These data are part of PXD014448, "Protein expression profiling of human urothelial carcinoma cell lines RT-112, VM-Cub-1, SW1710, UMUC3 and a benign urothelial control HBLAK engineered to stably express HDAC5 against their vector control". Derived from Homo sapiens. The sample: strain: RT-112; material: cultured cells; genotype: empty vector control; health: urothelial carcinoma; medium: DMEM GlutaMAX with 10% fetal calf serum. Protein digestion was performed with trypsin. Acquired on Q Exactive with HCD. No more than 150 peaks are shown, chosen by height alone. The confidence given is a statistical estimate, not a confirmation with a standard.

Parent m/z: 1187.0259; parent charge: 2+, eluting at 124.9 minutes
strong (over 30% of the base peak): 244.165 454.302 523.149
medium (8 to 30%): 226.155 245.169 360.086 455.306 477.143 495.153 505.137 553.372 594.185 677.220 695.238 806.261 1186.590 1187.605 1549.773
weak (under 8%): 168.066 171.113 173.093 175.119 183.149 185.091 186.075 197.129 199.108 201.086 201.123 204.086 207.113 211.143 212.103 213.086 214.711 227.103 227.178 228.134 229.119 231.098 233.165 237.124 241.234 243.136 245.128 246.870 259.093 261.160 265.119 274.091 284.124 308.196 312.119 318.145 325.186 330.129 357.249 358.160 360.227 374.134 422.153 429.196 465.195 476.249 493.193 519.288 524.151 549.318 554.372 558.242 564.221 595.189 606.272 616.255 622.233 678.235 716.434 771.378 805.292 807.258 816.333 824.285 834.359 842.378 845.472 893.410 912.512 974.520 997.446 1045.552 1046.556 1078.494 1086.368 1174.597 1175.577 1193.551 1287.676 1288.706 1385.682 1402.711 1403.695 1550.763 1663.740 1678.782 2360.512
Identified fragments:
* 244.165 = y2 +PK
* 357.249 = y3 +L
* 454.302 = y4 +P
* 553.372 = y5 +V
* 716.434 = y6 +Y
* 845.472 = y7 +E
* 974.520 = y8 +E
* 1045.552 = y9 +A
* 1174.597 = y10 +E
* 1287.676 = y11 +L
* 1402.711 = y12 +D
* 1549.773 = y13 +F
* 360.086 = b3 +C(+39.99)DT
* 523.149 = b4 +Y
* 594.185 = b5 +A
* 695.238 = b6 +T
* 824.285 = b7 +E
* 1086.368 = b9 +FD
* 226.155 = y2-H2O
* 1385.682 = y12-NH3
* 505.137 = b4-H2O
* 677.220 = b6-H2O
* 806.261 = b7-H2O
* 495.153 = a4
* 173.093 = internal AT
* 183.149 = internal PL-CO
* 197.129 = internal VP
* 201.086 = internal EA
* 201.123 = internal DL-CO
* 211.143 = internal PL
* 213.086 = internal TE-H2O
* 229.119 = internal DL
* 231.098 = internal TE
* 237.124 = internal TY-CO
* 243.136 = internal LE
* 259.093 = internal EE
* 265.119 = internal TY
* 308.196 = internal PLP
* 312.119 = internal EAE-H2O
* 330.129 = internal EAE
* 358.160 = internal DLE
* 422.153 = internal EEY
* 429.196 = internal DLEA
* 465.195 = internal YATE
* 493.193 = internal TEFD
* 245.169 = y2+i
* 455.306 = y4+i
* 524.151 = b4+i
* 554.372 = y5+i
* 595.189 = b5+i
* 807.258 = b7-H2O+i
* 1046.556 = y9+i
* 1550.763 = y13+i
Match: C(+39.99)DTYATEFDLEAEEYVPLPK - more likely than not, 70%